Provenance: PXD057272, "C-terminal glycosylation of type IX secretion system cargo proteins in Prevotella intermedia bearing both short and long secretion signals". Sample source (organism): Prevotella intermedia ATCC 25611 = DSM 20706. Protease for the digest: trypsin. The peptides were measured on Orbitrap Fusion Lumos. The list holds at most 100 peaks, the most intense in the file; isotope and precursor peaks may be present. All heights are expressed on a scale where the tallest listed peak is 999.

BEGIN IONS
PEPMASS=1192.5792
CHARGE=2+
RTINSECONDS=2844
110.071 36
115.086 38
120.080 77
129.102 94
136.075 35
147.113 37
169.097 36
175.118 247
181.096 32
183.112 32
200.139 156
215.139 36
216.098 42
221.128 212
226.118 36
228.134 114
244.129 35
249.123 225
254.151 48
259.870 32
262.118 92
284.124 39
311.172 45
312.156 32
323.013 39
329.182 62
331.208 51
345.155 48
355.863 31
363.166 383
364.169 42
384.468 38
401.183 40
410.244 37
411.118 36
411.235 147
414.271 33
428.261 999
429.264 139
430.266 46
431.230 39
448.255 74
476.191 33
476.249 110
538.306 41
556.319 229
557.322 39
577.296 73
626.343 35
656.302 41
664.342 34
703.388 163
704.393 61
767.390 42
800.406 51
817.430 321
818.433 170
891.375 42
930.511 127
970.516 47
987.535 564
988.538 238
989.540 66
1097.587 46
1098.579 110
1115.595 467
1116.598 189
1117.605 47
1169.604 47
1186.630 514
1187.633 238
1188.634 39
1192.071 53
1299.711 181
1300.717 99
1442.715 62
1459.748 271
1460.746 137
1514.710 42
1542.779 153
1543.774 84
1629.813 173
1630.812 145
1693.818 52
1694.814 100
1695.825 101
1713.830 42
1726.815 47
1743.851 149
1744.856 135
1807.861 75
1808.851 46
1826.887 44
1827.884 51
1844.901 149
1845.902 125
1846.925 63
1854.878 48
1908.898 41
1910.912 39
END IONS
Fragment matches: y1 (175.12) | y3 (331.21) | y4 (428.26) | y5 (556.32) | y6 (703.39) | y7 (817.43) | y8 (930.51) | y9 (987.54) | y10 (1115.60) | y11 (1186.63) | y12 (1299.71) | y13 (1459.75) | y15 (1693.82) | y16 (1807.86) | y17 (1908.90) | b2 (249.12) | b3 (363.17) | b4 (476.25) | b5 (577.30) | y4-17 (411.24) | y7-17 (800.41) | y9-17 (970.52) | y11-17 (1169.60) | y13-17 (1442.72) | y14-64 (1542.78) | y15-64 (1629.81) | y16-64 (1743.85) | y17-64 (1844.90) | b3-18 (345.16) | a2 (221.13) | a4 (448.26) | internal NI-28 (200.14) | internal IT (215.14) | internal TN (216.10) | internal QP (226.12) | internal NI (228.13) | internal PGV (254.15) | internal FN (262.12) | internal NIT-18 (311.17) | internal NIT (329.18) | imm F (120.08) | b3+i (364.17) | y4+i (429.26) | y4+2i (430.27) | y5+i (557.32) | y6+i (704.39) | y7+i (818.43) | y9+i (988.54) | y9+2i (989.54) | y10+i (1116.60) | y10+2i (1117.61) | y11+i (1187.63) | y11+2i (1188.63) | y12+i (1300.72) | y13+i (1460.75) | y14-64+i (1543.77) | y15-64+i (1630.81) | y15+i (1694.81) | y15+2i (1695.83) | y16-64+i (1744.86) | y16+i (1808.85) | y17-64+i (1845.90)
Proposed sequence: TFNITNSM[Oxidation]C[Carbamidomethyl]LAQGLNFQPGVR - 99%
Chemical formula: C102H162N30O32S2; Explained intensity: 85%; Bond coverage: 17 of 20; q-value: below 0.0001; Observed mass: 2383.144 Da; Order taken from the database: T1-F2, S7-M8, G19-V20